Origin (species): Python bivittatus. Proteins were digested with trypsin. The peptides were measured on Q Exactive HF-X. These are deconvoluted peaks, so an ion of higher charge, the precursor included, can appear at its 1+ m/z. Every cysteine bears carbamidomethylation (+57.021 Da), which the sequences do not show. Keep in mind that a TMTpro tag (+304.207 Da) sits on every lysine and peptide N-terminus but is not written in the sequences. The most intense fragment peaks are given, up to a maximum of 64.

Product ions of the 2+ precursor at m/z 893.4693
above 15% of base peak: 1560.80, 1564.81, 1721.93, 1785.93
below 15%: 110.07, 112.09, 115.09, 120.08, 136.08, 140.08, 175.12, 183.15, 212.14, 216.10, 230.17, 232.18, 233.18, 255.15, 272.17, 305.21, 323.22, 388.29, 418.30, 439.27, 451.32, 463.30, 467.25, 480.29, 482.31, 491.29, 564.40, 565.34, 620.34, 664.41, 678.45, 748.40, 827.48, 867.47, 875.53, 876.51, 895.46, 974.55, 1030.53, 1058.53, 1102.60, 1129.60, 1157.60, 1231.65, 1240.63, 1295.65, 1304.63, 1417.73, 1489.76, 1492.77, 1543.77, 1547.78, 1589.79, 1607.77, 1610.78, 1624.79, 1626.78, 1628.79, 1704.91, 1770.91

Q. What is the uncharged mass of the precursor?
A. 1784.924 Da = 2 × (m/z − 1.00728).

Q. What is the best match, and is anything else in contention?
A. WEQFYVM(+15.99)PLPR
Match probability: 99%
Alternatives: none found

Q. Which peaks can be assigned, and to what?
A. 112.09 -> imm R-NH3 | 120.08 -> imm F | 136.08 -> imm Y | 175.12 -> y1 | 255.15 -> y2-NH3 | 272.17 -> y2 | 305.21 -> whole tag | 463.30 -> a1 | 482.31 -> y4 | 491.29 -> b1 | 565.34 -> y5-CH4SO | 620.34 -> b2 | 664.41 -> y6-CH4SO | 748.40 -> b3 | 827.48 -> y7-CH4SO | 867.47 -> a4 | 895.46 -> b4 | 974.55 -> y8-CH4SO | 1030.53 -> a5 | 1058.53 -> b5 | 1102.60 -> y9-CH4SO | 1129.60 -> a6 | 1157.60 -> b6 | 1231.65 -> y10-CH4SO | 1240.63 -> b7-CH4SO | 1295.65 -> y10 | 1304.63 -> b7 | 1785.93 -> p